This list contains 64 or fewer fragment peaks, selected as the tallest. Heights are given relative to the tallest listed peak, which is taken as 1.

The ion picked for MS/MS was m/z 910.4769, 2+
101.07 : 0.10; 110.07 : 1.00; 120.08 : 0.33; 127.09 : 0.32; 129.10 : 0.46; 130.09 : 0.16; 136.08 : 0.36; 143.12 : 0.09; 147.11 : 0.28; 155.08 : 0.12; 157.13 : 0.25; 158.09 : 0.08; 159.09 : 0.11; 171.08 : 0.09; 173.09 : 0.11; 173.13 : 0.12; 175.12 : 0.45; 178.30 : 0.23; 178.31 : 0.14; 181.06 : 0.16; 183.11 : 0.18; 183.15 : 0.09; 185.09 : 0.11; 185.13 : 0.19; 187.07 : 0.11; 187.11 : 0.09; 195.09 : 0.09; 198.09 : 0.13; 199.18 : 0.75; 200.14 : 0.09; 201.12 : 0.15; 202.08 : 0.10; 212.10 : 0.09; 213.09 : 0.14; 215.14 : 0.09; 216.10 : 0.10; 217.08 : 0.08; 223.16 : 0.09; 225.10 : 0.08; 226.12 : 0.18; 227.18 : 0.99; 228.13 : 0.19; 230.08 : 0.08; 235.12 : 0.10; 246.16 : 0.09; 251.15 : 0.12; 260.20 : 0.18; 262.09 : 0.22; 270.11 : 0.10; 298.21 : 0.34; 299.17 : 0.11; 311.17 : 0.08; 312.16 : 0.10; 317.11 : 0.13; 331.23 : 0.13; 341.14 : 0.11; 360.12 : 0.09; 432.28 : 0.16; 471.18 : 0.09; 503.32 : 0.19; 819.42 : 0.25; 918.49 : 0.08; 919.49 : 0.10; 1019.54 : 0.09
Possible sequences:
  LLALNM(+15.99)ETVSNDATALK [0.99]
Mass error: -0.3 ppm; Matched intensity: 37%; Bonds covered: 10 of 16; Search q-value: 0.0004; Protein: Laminin subunit alpha (O3P69_010835, A0AAW0TGI6); Protein positions: 2567-2583; Residues the ladder does not order: L4-E7, S10-D12
Peak labels: {"b2": 227.18, "a2": 199.18, "y1-H2O": 129.10, "b3": 298.21, "y1": 147.11, "y8": 819.42, "y5": 503.32, "y2": 260.20, "y1-NH3": 130.09, "y4": 432.28, "internal SND": 317.11, "y3": 331.23, "internal ALN": 299.17, "y9 isotope": 919.49, "y10": 1019.54, "y9": 918.49}

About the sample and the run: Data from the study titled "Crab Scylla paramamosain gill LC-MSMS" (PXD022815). This sample is of Scylla paramamosain origin. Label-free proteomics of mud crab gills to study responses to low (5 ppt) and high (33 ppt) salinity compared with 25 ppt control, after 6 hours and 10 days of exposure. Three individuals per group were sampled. The protease used was trypsin. Spectra were acquired by HCD fragmentation; the instrument was Orbitrap Fusion Lumos.